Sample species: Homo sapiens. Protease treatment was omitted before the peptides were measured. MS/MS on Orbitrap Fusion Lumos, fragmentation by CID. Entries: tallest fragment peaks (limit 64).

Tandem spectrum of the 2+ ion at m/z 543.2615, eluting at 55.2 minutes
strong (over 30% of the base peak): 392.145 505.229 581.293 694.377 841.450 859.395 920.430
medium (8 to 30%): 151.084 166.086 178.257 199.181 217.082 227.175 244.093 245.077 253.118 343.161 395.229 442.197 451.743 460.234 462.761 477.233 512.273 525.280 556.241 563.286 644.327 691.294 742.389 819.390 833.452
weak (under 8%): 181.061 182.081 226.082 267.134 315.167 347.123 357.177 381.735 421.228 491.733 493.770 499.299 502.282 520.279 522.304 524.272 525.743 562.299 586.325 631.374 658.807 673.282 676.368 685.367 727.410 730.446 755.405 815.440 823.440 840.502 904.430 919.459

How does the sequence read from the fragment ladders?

The precursor has m/z 543.2615 and charge 2+, which gives a neutral mass of 1084.508 Da.

The y-ion series, read from the C-terminus, with a start of 19.018 (water plus a proton):
y1 166.086: +147.068 = F
y2 267.134: +101.048 = T
y3 395.229: +128.095 = K
y4 524.272: +129.043 = E
y5 581.293: +57.021 = G
y6 694.377: +113.084 = L/I
y7 841.450: +147.073 = F
Whole peptide (MH+) minus the last y ion: 244.07 = a gap (could be D + E, in either order)

b-ion ladder, read starting at the N-terminus, from a single proton (1.007):
b2 245.077: +244.070 = a gap (could be D + E, or M(+15.99) + P, in either order)
b3 392.145: +147.068 = F
b4 505.229: +113.084 = L/I
b? 691.294: +186.065 = a gap (could be W, or A + D, or E + G, in either order)
b? 819.390: +128.096 = K
b? 920.430: +101.040 = T
What remains between the final b ion and the whole peptide (MH+, less water)? 147.08 = F

Combined: [244.070 Da]FLGEKTF. These steps give only the mass of each gap. Leu and Ile weigh the same, so both are written L.

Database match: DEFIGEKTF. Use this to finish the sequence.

Gap 244.070 -> DE (244.070)
Whole peptide: calculated 1084.508 Da, measured 1084.508.

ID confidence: 99%
Labelled peaks: [(581.293, "y5"), (392.145, "b3"), (841.450, "y7"), (694.377, "y6"), (505.229, "b4"), (920.430, "b8"), (245.077, "b2"), (395.229, "y3"), (691.294, "b6"), (166.086, "y1"), (477.233, "y8-NH3^2"), (217.082, "a2"), (563.286, "y5-H2O"), (819.390, "b7"), (524.272, "y4"), (267.134, "y2"), (673.282, "b6-H2O"), (421.228, "y7^2"), (823.440, "y7-H2O"), (676.368, "y6-H2O"), (315.167, "internal GEK")]